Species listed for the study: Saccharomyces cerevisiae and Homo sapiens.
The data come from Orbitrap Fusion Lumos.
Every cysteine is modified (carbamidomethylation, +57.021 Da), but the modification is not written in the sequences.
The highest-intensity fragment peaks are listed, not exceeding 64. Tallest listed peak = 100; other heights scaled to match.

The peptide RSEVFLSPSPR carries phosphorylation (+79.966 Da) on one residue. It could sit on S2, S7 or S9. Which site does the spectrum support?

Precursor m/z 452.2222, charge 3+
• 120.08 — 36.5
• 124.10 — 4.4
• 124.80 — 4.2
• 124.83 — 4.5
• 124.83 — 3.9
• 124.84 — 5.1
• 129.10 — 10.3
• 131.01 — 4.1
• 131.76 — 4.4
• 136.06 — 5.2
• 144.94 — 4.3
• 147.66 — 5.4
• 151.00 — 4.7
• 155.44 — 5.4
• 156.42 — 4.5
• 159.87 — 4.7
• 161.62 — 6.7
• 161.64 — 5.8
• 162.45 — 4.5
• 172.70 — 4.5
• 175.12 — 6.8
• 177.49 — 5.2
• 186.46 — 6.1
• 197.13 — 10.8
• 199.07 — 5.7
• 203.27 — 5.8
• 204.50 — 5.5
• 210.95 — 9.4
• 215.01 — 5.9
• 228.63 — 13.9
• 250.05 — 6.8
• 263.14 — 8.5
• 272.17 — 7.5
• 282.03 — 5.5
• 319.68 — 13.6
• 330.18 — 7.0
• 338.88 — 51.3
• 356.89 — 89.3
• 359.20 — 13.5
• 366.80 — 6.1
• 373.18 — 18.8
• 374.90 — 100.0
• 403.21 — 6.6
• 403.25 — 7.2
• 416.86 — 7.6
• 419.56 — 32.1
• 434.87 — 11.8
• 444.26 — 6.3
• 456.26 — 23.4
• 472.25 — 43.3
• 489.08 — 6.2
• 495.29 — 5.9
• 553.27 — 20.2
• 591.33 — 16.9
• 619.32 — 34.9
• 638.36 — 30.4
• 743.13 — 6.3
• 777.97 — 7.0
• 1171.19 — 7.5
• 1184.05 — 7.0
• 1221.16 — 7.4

The observation of y4++ at 228.63, y3 at 359.20 and y4 at 456.26 is consistent with S7 and inconsistent with S9. On the basis of b3 at 373.18, b4 at 472.25 and b5 at 619.32, the site that fits is S7, not S2. RSEVFLS(+79.97)PSPR, modified at S7.

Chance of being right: 0.99
Peak annotations: y1 = 175.12; y2 = 272.17; y3 = 359.20; y4 = 456.26; y4++ = 228.63; b3 = 373.18; b4 = 472.25; b5 = 619.32; y5-H3PO4++ = 263.14; y6-H3PO4 = 638.36; y6-H3PO4++ = 319.68; a4 = 444.26; a5 = 591.33; p-H3PO4+++ = 419.56; immonium F = 120.08